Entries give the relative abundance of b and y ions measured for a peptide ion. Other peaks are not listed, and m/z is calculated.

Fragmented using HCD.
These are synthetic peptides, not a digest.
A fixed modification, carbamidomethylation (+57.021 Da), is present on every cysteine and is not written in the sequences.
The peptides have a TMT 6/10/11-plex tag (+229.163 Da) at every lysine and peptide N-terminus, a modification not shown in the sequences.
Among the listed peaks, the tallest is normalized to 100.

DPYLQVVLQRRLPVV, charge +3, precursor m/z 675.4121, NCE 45
118.0863/3.0 <y1>
217.1547/2.0 <y2>
314.2074/9.0 <y3>
345.1971/93.0 <b1>
427.2915/3.0 <y4>
442.2499/34.0 <b2>
490.8218/2.0 <y8++>
540.3560/2.0 <y9++>
583.3926/7.0 <y5>
605.3132/100.0 <b3>
653.9195/2.0 <y11++>
710.4615/6.0 <y12++>
718.3973/55.0 <b4>
791.9932/18.0 <y13++>
840.5196/31.0 <y14++>
846.4559/43.0 <b5>
945.5243/10.0 <b6>
980.6364/3.0 <y8>
1044.5928/3.0 <b7>
1079.7048/2.0 <y9>
1178.7732/1.0 <y10>

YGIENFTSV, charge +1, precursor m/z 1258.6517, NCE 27
393.2336/40.0 <b1>
450.2550/24.0 <b2>
563.3391/59.0 <b3>
692.3817/90.0 <b4>
806.4246/74.0 <b5>
866.4254/6.0 <y8>
953.4930/100.0 <b6>
1054.5406/86.0 <b7>
1141.5728/52.0 <b8>

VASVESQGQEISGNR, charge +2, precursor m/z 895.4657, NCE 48
175.1190/58.0 <y1>
289.1619/7.0 <y2>
329.2386/100.0 <b1>
346.1833/14.0 <y3>
400.2757/72.0 <b2>
433.2154/19.0 <y4>
487.3078/87.0 <b3>
546.2994/25.0 <y5>
586.3762/39.0 <b4>
675.3420/6.0 <y6>
715.4188/40.0 <b5>
802.4508/11.0 <b6>
860.4221/8.0 <y8>
930.5094/6.0 <b7>
987.5308/6.0 <b8>
1075.5127/9.0 <y10>
1115.5895/3.0 <b9>
1461.6929/4.0 <y14>

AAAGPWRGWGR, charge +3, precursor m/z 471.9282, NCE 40
175.1190/52.0 <y1>
232.1404/9.0 <y2>
301.2073/21.0 <b1>
316.1748/2.0 <y5++>
372.2444/38.0 <b2>
409.2144/2.0 <y6++>
418.2197/7.0 <y3>
443.2816/38.0 <b3>
457.7408/3.0 <y7++>
470.2717/9.0 <b7++>
475.2412/46.0 <y4>
486.2516/5.0 <y8++>
498.7825/4.0 <b8++>
500.3030/100.0 <b4>
521.7701/4.0 <y9++>
557.2887/9.0 <y10++>
591.8221/2.0 <b9++>
631.3423/3.0 <y5>
783.4351/4.0 <b6>

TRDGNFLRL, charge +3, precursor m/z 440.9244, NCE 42
132.1019/10.4 <y1>
244.1631/16.9 <b2++>
288.2030/66.2 <y2>
301.6766/31.2 <b3++>
330.1873/11.7 <b4++>
331.2179/29.9 <b1>
387.2088/100.0 <b5++>
401.2871/33.8 <y3>
460.7430/46.8 <b6++>
517.2850/26.0 <b7++>
548.3555/23.4 <y4>
659.3674/7.8 <b4>
662.3984/9.1 <y5>
719.4199/16.9 <y6>
773.4103/11.7 <b5>
834.4468/10.4 <y7>

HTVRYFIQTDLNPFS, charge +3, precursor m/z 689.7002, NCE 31
253.1183/3.0 <y2>
350.1711/15.0 <y3>
367.2291/1.0 <b1>
517.2927/2.0 <b6++>
573.8347/5.0 <b7++>
637.8640/9.0 <b8++>
688.3878/5.0 <b9++>
745.9013/48.0 <b10++>
802.4434/28.0 <b11++>
859.4648/100.0 <b12++>

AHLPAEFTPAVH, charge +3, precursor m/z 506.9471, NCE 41
156.0768/63.0 <y1>
212.1212/2.0 <y4++>
219.6367/6.0 <b2++>
255.1452/15.0 <y2>
276.1788/7.0 <b3++>
301.2073/38.0 <b1>
324.7052/6.0 <b4++>
326.1823/3.0 <y3>
360.2237/8.0 <b5++>
423.2350/24.0 <y4>
424.7450/10.0 <b6++>
438.2662/100.0 <b2>
498.2792/3.0 <b7++>
524.2827/3.0 <y5>
551.3503/41.0 <b3>
671.3511/2.0 <y6>
719.4402/2.0 <b5>
848.4828/3.0 <b6>
871.4308/2.0 <y8>

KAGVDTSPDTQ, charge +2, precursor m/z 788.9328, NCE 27
147.0764/6.0 <y1>
248.1241/11.0 <y2>
460.2038/48.0 <y4>
465.2946/53.0 <b5++>
515.8185/7.0 <b6++>
547.2358/7.0 <y5>
559.3345/29.0 <b7++>
587.4281/5.0 <b1>
607.8609/2.0 <b8++>
648.2835/7.0 <y6>
658.4652/3.0 <b2>
665.3744/100.0 <b9++>
715.8982/62.0 <b10++>
763.3104/3.0 <y7>
814.5551/5.0 <b4>
929.5820/17.0 <b5>
990.4374/2.0 <y10>
1030.6298/6.0 <b6>
1117.6617/31.0 <b7>
1329.7415/4.0 <b9>

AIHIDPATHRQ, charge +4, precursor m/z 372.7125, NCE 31
147.0764/1.0 <y1>
220.6219/5.0 <y3++>
271.1457/3.0 <y4++>
276.1788/25.0 <b3++>
301.2073/33.0 <b1>
303.1775/11.0 <y2>
306.6642/2.0 <y5++>
332.7208/3.0 <b4++>
355.1906/17.0 <y6++>
390.2343/100.0 <b5++>
412.7041/3.0 <y7++>
414.2914/68.0 <b2>
438.7607/6.0 <b6++>
440.2365/26.0 <y3>
469.2462/1.0 <y8++>
474.2792/3.0 <b7++>
541.2841/31.0 <y4>
551.3503/39.0 <b3>
594.3176/4.0 <y10++>
612.3212/20.0 <y5>
664.4344/2.0 <b4>
709.3740/13.0 <y6>
779.4613/10.0 <b5>
824.4009/3.0 <y7>

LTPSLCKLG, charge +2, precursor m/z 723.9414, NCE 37
343.2543/100.0 <b1>
444.3019/80.0 <b2>
502.2940/5.0 <y7++>
546.3813/21.0 <y3>
552.8179/4.0 <y8++>
628.3867/12.0 <b4>
629.8833/36.0 <b7++>
686.4254/21.0 <b8++>
706.4119/33.0 <y4>
741.4708/10.0 <b5>
819.4960/9.0 <y5>
901.5015/7.0 <b6>
906.5280/12.0 <y6>
1003.5807/98.0 <y7>
1104.6284/47.0 <y8>

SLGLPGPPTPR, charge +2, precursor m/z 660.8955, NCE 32
175.1190/11.0 <y1>
272.1717/14.0 <y2>
317.2022/30.0 <b1>
361.2032/2.0 <y7++>
430.2863/20.0 <b2>
470.2722/2.0 <y4>
487.3078/43.0 <b3>
567.3250/10.0 <y5>
600.3918/100.0 <b4>
624.3464/6.0 <y6>
697.4446/3.0 <b5>
721.3992/85.0 <y7>
754.4661/45.0 <b6>
834.4832/6.0 <y8>
851.5188/2.0 <b7>
891.5047/30.0 <y9>
1004.5887/21.0 <y10>
1049.6193/13.0 <b9>